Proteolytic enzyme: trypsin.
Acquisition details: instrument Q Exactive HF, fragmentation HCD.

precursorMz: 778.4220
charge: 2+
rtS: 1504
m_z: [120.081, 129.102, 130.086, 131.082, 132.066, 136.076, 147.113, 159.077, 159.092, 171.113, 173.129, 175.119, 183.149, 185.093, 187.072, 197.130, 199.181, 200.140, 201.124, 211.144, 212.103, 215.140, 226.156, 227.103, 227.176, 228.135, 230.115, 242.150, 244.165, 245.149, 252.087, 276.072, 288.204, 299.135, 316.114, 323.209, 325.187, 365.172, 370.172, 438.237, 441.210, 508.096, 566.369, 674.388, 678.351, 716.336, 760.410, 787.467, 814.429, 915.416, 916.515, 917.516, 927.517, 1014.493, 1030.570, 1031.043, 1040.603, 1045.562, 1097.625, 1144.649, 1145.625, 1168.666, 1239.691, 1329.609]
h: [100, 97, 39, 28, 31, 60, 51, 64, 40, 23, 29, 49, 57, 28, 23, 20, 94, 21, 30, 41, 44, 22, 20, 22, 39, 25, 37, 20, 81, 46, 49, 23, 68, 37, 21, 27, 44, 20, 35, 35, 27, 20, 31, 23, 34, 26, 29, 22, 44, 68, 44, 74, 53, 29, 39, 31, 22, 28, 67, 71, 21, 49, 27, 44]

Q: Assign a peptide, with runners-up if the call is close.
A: SAASAAGLINLLDDPK
Est. probability: 99%
Alternatives: none

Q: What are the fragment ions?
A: 129.102 -> y1-H2O; 130.086 -> y1-NH3; 131.082 -> a2; 147.113 -> y1; 159.077 -> b2; 212.103 -> b3-H2O; 226.156 -> y2-H2O; 230.115 -> b3; 242.150 -> internal AGL; 244.165 -> y2; 299.135 -> b4-H2O; 370.172 -> b5-H2O; 441.210 -> b6-H2O; 814.429 -> y7; 927.517 -> y8; 1040.603 -> y9; 1097.625 -> y10; 1168.666 -> y11; 1239.691 -> y12

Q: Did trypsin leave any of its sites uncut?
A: No site was missed.

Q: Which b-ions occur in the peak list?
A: b2 and b3.

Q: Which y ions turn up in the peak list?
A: y1, y2, y7, y8, y9, y10, y11 and y12.